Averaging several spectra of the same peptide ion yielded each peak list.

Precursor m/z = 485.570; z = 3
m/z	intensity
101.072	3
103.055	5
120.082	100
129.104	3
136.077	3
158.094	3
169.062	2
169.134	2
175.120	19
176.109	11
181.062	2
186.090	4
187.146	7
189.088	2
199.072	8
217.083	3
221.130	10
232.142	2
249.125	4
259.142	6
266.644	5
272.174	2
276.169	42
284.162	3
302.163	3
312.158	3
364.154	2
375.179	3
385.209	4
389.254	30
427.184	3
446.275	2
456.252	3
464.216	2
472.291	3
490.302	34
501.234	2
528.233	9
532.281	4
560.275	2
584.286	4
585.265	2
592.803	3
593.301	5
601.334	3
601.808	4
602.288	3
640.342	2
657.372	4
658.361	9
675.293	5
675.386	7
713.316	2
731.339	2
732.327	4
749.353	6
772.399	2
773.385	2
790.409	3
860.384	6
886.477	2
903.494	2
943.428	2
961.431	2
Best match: FTDM(+57.02)IDGQTITR [highly likely, 90%] or (+57.02)-FTDMIDGQTITR [less likely, 5%]
Chemical formula: C61H99N17O22S; Bond coverage: 9 of 11; Residues the ladder does not order: F1-T2, G7-Q8
Fragment assignments (best match): 101.07 (immonium Q), 120.08 (immonium F), 158.09 (y1-NH3), 175.12 (y1), 186.09 (GQ internal), 189.09 (TD-CO internal), 199.07 (TD-H2O internal), 217.08 (TD internal), 221.13 (a2), 249.13 (b2), 259.14 (y2-NH3), 276.17 (y2), 364.15 (b3), 389.25 (y3), 472.29 (y4-H2O), 490.30 (y4), 601.33 (y5-NH3), 657.37 (y6-H2O), 658.36 (y6-NH3), 675.39 (y6), 772.40 (y7-H2O), 773.39 (y7-NH3), 790.41 (y7), 886.48 (y8-NH3), 903.49 (y8)

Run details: The sample was sourced from Escherichia coli. These are HCD spectra.